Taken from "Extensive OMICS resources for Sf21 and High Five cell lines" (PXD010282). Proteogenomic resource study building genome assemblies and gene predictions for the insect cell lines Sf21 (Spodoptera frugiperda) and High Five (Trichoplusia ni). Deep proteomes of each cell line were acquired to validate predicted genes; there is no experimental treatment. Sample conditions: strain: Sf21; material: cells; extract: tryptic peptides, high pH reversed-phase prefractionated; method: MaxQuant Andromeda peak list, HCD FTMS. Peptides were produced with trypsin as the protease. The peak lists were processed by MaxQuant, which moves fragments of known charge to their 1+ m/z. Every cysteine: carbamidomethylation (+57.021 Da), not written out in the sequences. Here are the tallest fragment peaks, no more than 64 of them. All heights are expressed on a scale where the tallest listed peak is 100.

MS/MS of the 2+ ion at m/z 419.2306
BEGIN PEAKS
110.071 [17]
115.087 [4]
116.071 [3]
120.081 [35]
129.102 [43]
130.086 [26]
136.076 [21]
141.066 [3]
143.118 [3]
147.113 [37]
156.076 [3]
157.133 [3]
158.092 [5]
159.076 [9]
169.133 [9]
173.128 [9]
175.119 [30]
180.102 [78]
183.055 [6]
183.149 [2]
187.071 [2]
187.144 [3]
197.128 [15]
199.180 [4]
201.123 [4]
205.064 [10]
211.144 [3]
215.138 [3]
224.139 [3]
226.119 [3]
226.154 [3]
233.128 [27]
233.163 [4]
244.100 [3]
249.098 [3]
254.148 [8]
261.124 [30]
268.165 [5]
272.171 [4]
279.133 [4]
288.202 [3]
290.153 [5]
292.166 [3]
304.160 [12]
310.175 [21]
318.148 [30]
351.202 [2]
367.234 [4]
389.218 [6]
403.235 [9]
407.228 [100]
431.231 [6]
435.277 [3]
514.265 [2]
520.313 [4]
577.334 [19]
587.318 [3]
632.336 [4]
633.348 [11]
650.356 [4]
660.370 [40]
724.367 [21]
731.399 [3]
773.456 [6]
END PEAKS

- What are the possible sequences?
  1. IM[Oxidation]GLPYK [0.99]

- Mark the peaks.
  y1-H2O 129.10, y1-NH3 130.09, imm. Y 136.08, y1 147.11, internal LP-CO 183.15, b2-CH4SO 197.13, internal M[Oxidation]G 205.06, internal LP 211.14, a2 233.13, b3-CH4SO 254.15, b2 261.12, internal GLP 268.17, a3 290.15, y2-H2O 292.17, y2 310.18, b3 318.15, b4-CH4SO 367.23, y3-H2O 389.22, a4 403.24, y3 407.23, b4 431.23, y4 520.31, y5 577.33, y6-CH4SO 660.37, y6 724.37

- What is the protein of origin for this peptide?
  Probable RNA-binding protein 19 (LOC118269114, A0A9R0D4J2, Spodoptera frugiperda), residues 268 to 274.

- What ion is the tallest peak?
  mz=407.228; ion=y3; description=the last 3 residues (PYK), charge 1+